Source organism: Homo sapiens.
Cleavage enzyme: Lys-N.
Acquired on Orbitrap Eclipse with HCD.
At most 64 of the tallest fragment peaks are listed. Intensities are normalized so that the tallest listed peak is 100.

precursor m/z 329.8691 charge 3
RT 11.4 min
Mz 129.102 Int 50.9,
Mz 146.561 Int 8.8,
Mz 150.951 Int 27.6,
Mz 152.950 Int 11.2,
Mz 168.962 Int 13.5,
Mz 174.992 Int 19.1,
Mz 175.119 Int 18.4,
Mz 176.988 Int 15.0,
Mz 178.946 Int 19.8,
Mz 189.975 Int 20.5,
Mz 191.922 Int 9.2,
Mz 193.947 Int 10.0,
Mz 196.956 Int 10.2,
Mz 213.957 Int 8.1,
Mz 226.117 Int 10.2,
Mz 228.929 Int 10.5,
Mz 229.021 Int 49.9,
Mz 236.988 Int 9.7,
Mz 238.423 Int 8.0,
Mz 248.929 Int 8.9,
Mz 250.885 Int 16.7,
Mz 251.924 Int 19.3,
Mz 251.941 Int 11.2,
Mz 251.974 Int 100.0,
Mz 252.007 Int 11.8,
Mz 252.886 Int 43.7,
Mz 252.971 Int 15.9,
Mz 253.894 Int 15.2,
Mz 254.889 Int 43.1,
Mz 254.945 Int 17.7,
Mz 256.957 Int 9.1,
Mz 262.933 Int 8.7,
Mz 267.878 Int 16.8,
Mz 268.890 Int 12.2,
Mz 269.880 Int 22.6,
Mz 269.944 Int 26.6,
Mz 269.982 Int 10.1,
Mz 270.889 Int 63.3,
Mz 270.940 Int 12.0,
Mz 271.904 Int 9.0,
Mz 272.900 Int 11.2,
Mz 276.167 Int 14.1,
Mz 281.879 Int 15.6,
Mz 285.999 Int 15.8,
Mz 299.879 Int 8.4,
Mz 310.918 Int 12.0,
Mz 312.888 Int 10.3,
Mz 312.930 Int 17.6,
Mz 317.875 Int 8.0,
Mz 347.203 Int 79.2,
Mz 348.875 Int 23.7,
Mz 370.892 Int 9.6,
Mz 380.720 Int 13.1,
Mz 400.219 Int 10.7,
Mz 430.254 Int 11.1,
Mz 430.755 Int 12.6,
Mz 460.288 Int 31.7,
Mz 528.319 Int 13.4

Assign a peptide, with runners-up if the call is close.
1. KVGDKIATR (prob. 99%)

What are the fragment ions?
{"175.119": "y1+", "276.167": "y2+", "347.203": "y3+", "460.288": "y4+", "380.720": "y7++", "430.254": "y8++", "400.219": "b4+", "528.319": "b5+"}

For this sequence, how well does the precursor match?
Taking 329.8697 as the calculated m/z, the error equals -1.8 ppm.

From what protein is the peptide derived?
Transketolase (TKT, P29401), residues 310 to 318.

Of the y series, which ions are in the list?
y1, y2, y3, y4, y7 and y8.